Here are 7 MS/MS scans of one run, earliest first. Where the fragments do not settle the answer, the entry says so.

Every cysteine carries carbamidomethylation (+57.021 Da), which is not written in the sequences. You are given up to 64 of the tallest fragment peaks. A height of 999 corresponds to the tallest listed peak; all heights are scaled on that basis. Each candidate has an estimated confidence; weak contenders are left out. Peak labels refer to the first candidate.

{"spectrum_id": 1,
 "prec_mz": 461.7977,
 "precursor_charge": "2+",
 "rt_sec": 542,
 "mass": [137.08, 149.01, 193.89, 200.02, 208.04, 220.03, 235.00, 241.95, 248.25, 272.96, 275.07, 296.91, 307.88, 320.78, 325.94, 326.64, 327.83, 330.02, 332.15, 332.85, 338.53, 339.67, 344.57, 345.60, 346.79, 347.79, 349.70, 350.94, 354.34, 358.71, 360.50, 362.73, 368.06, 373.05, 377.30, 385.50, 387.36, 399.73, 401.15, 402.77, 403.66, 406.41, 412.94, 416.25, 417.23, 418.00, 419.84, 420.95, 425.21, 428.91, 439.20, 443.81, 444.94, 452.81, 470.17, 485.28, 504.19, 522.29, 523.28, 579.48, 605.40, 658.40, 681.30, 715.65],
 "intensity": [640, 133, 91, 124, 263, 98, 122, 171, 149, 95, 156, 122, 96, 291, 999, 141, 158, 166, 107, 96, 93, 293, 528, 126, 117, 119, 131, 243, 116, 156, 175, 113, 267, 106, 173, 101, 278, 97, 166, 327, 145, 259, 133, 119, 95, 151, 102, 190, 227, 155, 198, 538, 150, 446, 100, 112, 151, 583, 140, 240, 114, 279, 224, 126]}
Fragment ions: none made
ID: not identified
Neutral mass: 921.581 Da

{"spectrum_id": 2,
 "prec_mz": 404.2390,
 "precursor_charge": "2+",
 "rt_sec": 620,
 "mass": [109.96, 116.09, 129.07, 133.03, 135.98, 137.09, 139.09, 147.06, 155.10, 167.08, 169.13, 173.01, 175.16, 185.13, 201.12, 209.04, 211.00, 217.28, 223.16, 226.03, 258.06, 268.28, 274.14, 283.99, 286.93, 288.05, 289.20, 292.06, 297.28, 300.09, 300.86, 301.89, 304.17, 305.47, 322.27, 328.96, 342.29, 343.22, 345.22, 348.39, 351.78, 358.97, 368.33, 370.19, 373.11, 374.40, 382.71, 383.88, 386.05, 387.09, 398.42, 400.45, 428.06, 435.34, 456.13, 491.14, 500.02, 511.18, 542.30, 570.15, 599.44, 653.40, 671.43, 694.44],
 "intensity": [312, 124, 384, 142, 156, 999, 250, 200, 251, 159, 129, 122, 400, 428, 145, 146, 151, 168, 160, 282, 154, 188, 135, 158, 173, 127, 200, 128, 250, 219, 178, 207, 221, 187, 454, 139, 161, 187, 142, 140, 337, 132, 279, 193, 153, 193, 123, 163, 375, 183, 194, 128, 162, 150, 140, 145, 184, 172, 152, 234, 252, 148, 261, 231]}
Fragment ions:
| m/z | ion |
|---|---|
| 155.10 | y1 +K[Label:13C(6)15N(2)] |
| 226.03 | y2 +A |
| 297.28 | y3 +A |
| 368.33 | y4 +A |
| 570.15 | y6 +AM |
| 671.43 | y7 +T |
| 511.18 | b5 |
| 653.40 | b7 +AA |
| 137.09 | y1-H2O |
ID: K[Label:13C(6)15N(2)]TAMAAAK[Label:13C(6)15N(2)]
Certainty: moderate
Neutral mass: 806.463 Da

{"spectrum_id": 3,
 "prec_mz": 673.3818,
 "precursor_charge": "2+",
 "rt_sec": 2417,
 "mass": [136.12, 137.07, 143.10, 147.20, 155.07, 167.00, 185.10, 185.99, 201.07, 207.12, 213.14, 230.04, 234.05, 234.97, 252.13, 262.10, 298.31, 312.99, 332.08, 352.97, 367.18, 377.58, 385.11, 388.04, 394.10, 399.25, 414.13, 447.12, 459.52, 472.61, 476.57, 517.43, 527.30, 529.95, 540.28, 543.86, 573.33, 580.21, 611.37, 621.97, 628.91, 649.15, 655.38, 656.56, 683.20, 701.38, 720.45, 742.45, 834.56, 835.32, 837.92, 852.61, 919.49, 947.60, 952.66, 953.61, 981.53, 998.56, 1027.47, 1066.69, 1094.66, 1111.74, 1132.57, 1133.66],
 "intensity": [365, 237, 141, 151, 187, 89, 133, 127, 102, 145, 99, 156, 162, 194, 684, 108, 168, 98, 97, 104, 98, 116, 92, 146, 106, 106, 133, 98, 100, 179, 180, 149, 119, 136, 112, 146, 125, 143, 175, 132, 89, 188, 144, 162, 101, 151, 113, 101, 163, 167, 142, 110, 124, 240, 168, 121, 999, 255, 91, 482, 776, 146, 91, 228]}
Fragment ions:
| m/z | ion |
|---|---|
| 155.07 | y1 +K[Label:13C(6)15N(2)] |
| 1066.69 | y10 |
| 540.28 | b4 |
| 611.37 | b5 +A |
| 852.61 | b8 +PSG |
| 981.53 | b9 +E |
| 1094.66 | b10 +I |
| 262.10 | b2-H2O |
| 834.56 | b8-H2O |
| 252.13 | y2 or a2 |
| 136.12 | immonium Y |
ID: R[Label:13C(6)15N(4)]IPYAPSGEIPK[Label:13C(6)15N(2)]
Certainty: very high
Modifications: a heavy SILAC label on R1 and a heavy SILAC label on K12
Matched intensity: 36%
Bond coverage: 7 of 11
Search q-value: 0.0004
From protein: UDP-glucose 6-dehydrogenase (UGDH, O60701)
Neutral mass: 1344.749 Da
Order not fixed by the main ion series: R1-I2, P3-Y4, P6-G8

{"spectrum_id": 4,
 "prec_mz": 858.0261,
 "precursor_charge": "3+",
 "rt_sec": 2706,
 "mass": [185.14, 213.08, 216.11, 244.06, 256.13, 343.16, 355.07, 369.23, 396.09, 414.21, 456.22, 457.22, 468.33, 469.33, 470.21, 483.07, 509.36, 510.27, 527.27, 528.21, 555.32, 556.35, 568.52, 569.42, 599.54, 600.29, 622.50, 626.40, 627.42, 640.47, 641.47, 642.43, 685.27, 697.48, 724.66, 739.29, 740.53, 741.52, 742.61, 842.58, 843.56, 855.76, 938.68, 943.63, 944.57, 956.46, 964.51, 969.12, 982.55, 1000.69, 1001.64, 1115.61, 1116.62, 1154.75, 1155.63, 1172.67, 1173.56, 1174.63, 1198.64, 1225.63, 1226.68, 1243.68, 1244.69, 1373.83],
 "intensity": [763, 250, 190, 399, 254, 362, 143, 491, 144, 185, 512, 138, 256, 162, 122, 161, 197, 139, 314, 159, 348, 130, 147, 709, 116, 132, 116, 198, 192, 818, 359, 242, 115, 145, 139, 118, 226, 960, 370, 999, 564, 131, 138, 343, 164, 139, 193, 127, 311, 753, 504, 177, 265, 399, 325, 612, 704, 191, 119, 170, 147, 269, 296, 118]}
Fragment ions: none made
ID: no peptide assigned
Neutral mass: 2571.056 Da

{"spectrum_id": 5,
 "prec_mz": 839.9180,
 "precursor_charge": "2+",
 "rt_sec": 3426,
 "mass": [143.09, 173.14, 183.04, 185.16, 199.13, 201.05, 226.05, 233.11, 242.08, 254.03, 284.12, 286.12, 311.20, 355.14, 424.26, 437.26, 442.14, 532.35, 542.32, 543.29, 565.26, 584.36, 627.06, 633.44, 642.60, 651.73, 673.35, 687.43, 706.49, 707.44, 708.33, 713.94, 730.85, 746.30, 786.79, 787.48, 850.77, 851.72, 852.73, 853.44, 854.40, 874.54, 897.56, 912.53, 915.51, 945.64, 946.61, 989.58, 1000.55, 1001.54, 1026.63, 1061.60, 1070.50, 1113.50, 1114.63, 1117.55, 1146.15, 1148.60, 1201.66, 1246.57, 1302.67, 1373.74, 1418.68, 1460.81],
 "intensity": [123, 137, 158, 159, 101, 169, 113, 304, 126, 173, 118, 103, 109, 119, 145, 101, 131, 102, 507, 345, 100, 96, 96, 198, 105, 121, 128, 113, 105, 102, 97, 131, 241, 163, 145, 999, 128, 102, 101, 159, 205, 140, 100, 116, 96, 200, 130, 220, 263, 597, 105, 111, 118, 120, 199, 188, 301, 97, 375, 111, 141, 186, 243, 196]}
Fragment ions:
| m/z | ion |
|---|---|
| 185.16 | y1 +R[Label:13C(6)15N(4)] |
| 286.12 | y2 +T |
| 532.35 | y4 +FV |
| 633.44 | y5 +T |
| 874.54 | y7 +QI |
| 989.58 | y8 +D |
| 1117.55 | y9 +Q |
| 1246.57 | y10 +E |
| 1418.68 | y12 +GD |
| 673.35 | b6-NH3 |
| 233.11 | a2 |
ID: FLGDEQDQITFVTR[Label:13C(6)15N(4)]
Certainty: very high
Modifications: a heavy SILAC label on R14
Matched intensity: 17%
Bond coverage: 9 of 13
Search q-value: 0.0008
From protein: E3 ubiquitin-protein ligase HUWE1 (HUWE1, Q7Z6Z7)
Neutral mass: 1677.821 Da
Order not fixed by the main ion series: F1-L2, G3-D4, Q8-I9, F11-V12

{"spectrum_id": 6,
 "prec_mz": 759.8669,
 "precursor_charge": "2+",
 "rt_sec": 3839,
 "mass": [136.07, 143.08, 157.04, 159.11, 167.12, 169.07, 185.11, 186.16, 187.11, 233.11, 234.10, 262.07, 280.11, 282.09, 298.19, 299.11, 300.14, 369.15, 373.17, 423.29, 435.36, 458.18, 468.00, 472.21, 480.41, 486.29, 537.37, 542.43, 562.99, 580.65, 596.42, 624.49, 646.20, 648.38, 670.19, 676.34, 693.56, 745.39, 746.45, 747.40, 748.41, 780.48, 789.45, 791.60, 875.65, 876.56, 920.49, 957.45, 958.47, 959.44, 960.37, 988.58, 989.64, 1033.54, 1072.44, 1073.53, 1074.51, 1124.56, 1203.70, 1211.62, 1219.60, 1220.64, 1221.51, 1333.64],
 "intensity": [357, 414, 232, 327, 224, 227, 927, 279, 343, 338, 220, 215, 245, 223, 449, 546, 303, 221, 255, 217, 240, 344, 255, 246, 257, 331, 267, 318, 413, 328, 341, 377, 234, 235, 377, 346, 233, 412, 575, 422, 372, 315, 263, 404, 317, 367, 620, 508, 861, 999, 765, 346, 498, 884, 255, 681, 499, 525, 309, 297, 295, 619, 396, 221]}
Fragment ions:
| m/z | ion |
|---|---|
| 185.11 | y1 +R[Label:13C(6)15N(4)] |
| 435.36 | y3 +SY |
| 676.34 | y5 +LQ |
| 791.60 | y6 +D |
| 920.49 | y7 +E |
| 1033.54 | y8 +L |
| 1203.70 | y10 +GI |
| 187.11 | b2 +DA |
| 373.17 | b4 +EG |
| 486.29 | b5 +I |
| 167.12 | y1-H2O |
| 693.56 | y12-H2O++ |
| 169.07 | b2-H2O |
| 298.19 | b3-H2O |
| 159.11 | a2 |
| 136.07 | immonium Y |
ID: DAEGILEDLQSYR[Label:13C(6)15N(4)]
Certainty: very high
Modifications: a heavy SILAC label on R13
Matched intensity: 26%
Bond coverage: 9 of 12
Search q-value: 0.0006
From protein: CYFIP-related Rac1 interactor B (CYRIB, Q9NUQ9)
Neutral mass: 1517.719 Da
Order not fixed by the main ion series: D1-A2, L9-Q10, S11-Y12

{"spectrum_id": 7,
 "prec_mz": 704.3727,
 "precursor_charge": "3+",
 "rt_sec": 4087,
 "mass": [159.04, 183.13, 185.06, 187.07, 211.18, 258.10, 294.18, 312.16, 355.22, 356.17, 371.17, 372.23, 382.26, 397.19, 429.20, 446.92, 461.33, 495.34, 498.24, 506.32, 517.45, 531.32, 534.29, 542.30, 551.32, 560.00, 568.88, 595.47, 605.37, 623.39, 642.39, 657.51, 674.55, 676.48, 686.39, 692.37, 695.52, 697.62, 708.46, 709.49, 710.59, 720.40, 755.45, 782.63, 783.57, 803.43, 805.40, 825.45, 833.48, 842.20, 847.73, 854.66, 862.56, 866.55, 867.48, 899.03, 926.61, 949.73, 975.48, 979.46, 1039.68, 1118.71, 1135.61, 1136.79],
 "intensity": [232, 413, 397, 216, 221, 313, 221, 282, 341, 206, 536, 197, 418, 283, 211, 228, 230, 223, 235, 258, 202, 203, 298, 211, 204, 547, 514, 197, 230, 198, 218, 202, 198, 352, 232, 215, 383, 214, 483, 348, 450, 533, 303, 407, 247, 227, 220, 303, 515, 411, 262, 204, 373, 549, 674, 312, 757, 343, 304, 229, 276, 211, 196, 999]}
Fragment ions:
| m/z | ion |
|---|---|
| 623.39 | y5 |
| 710.59 | y6 +S |
| 825.45 | y7 +D |
| 926.61 | y8 +T |
| 1039.68 | y9 +L |
| 1136.79 | y10 +P |
| 568.88 | y10++ |
| 676.48 | b6 |
| 862.56 | b7 +W |
| 975.48 | b8 +L |
| 979.46 | b17++ |
| 1118.71 | y10-H2O |
| 847.73 | y14-H2O++ |
| 382.26 | y3 or b4-H2O |
| 495.34 | b5-H2O or y4 |
ID: AAPCIYWLPLTDSQIVQK[Label:13C(6)15N(2)]
Certainty: very high
Modifications: a heavy SILAC label on K18
Matched intensity: 28%
Bond coverage: 9 of 17
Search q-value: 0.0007
From protein: Apoptotic chromatin condensation inducer in the nucleus (ACIN1, Q9UKV3)
Neutral mass: 2110.096 Da
Order not fixed by the main ion series: A1-Y6, Q14-Q17

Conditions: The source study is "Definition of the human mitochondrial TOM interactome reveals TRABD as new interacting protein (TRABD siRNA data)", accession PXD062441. The sample was prepared from Homo sapiens. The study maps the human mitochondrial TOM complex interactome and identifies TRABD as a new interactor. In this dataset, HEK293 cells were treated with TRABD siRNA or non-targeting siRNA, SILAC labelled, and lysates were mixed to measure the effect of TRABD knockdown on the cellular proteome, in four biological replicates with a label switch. Sample details: strain: HEK293 Flp-In T-REx; material: whole cell lysate; medium: SILAC DMEM high glucose with 10% dialyzed FBS; time: 72 h after siRNA transfection; silac mix: TRABD siRNA versus non-targeting siRNA. Protease for the digest: trypsin. Fragmentation: HCD; instrument: Orbitrap Ascend. Expect fragment mass errors of up to 0.5 m/z.